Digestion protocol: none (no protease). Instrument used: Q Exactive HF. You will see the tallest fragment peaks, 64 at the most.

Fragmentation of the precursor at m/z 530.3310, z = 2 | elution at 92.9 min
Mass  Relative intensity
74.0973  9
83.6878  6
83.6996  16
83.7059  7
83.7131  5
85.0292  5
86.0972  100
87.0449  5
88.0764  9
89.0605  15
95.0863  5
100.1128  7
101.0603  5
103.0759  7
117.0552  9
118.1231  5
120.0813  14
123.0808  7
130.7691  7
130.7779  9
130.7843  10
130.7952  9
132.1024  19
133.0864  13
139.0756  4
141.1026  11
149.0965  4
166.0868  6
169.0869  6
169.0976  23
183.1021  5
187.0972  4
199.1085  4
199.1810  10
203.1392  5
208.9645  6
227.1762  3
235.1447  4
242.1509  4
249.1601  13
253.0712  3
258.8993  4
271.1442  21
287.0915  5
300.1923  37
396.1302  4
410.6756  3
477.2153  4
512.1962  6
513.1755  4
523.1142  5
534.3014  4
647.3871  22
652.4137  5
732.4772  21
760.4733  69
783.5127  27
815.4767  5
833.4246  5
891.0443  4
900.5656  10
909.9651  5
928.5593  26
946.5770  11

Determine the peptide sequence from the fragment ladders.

From precursor m/z 530.3310 and charge 2+, the neutral mass comes to 1058.647 Da.

y-ion ladder, read starting at the C-terminus, from H2O plus a proton (19.018):
y1 132.1024: +113.0846 = L/I
y2 203.1392: +71.0368 = A
y3 300.1923: +97.0531 = P
y ion 783.5127: +483.3204 = an unread stretch
y ion 946.5770: +163.0643 = Y
From the end of the y ladder to the whole peptide (MH+): 113.08 = L/I

Reading from the N-terminal end, the b series starts at a proton (1.007):
b ion 534.3014: +533.2941 = an unread stretch
b ion 647.3871: +113.0857 = L/I
b ion 760.4733: +113.0862 = L/I
b ion 928.5593: +168.0860 = tentatively A + P, order unknown
From the end of the b ladder to the whole peptide (MH+, less water): 113.08 = L/I

Between the cleavages of b 534.3014 and y 783.5127, by the precursor mass: 257.15 = tentatively E + K, or R + T, order unknown

Combined: LY[257.15]LLPAL. These steps give only the mass of each gap. L is written for L/I.

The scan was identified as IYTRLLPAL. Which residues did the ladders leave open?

257.15 = TR (calculated 257.149)
Peptide mass: 1058.649 Da (calculated).

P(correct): 0.99
What each peak is: 132.1024 [y1], 203.1392 [y2], 300.1923 [y3], 783.5127 [y7], 946.5770 [y8], 534.3014 [b4], 647.3871 [b5], 760.4733 [b6], 928.5593 [b8], 249.1601 [a2], 732.4772 [a6], 900.5656 [a8], 141.1026 [internal PA-CO], 169.0976 [internal PA], 199.1810 [internal LL-CO], 227.1762 [internal LL], 86.0972 [imm L/I]